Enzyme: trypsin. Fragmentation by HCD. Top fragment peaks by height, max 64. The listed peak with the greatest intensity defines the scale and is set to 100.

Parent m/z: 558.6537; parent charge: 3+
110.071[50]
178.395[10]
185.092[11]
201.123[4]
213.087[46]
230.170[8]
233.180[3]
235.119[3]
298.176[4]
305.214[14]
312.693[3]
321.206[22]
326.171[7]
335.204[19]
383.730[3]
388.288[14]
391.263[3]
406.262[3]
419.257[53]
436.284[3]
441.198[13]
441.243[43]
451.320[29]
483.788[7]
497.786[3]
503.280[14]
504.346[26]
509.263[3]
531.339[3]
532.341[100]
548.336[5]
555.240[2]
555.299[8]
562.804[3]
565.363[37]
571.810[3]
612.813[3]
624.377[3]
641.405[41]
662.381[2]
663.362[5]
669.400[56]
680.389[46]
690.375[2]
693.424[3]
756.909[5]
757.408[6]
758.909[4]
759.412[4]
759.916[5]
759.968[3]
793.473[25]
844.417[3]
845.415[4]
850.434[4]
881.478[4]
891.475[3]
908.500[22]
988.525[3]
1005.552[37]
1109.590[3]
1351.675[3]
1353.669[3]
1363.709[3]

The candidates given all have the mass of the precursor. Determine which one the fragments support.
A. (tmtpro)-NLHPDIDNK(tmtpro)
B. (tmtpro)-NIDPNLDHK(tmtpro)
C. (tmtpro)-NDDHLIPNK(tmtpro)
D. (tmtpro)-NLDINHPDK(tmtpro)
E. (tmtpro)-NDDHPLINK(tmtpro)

Answer: A, (tmtpro)-NLHPDIDNK(tmtpro).

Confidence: 99%
Peak labels:
110.07	imm(H)
185.09	int(PD-CO)
213.09	int(PD)
235.12	int(HP)
305.21	cleaved tag
326.17	int(PDI)
335.20	b3²⁺
383.73	b4²⁺
391.26	a1
419.26	b1
441.20	int(PDID)
441.24	b5²⁺
451.32	y1
497.79	b6²⁺
503.28	y6²⁺
504.35	a2
532.34	b2
548.34	y2-NH3
555.24	int(PDIDN)
555.30	b7²⁺
562.80	y7-H2O²⁺
565.36	y2
571.81	y7²⁺
641.41	a3
662.38	y3-H2O
663.36	y3-NH3
669.40	b3
680.39	y3
793.47	y4
881.48	b5
891.48	y5-NH3
908.50	y5
988.53	y6-NH3
1005.55	y6
1109.59	b7